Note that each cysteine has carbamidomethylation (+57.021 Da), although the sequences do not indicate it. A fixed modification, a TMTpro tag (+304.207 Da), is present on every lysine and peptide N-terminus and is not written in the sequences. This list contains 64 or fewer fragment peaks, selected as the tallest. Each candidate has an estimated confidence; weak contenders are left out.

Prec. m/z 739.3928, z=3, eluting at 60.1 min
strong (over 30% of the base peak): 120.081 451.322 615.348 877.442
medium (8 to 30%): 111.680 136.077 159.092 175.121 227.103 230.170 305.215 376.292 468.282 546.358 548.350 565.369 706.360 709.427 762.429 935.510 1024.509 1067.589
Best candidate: YFFDFLDAQAENK
ID confidence: secure
Mods: only the fixed ones
Chemical formula: C92[13C]14H152N18[15N]4O29
Calculated monoisotopic mass: 2215.1447 Da
Share of listed intensity explained: 66%
Backbone bonds with an ion: 7 of 12
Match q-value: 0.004
Precursor neutral mass: 2215.157 Da
Order not shown by the fragments: L6-E11
Peak assignments:
451.322 → y1
565.369 → y2
468.282 → b1
615.348 → b2
762.429 → b3
877.442 → b4
1024.509 → b5
120.081 → immonium F
136.077 → immonium Y
305.215 → tag ion

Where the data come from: Organism: Mus musculus. The sample: material: medial prefrontal cortex. Protein cleavage by trypsin. The peptides were measured on Orbitrap Fusion Lumos.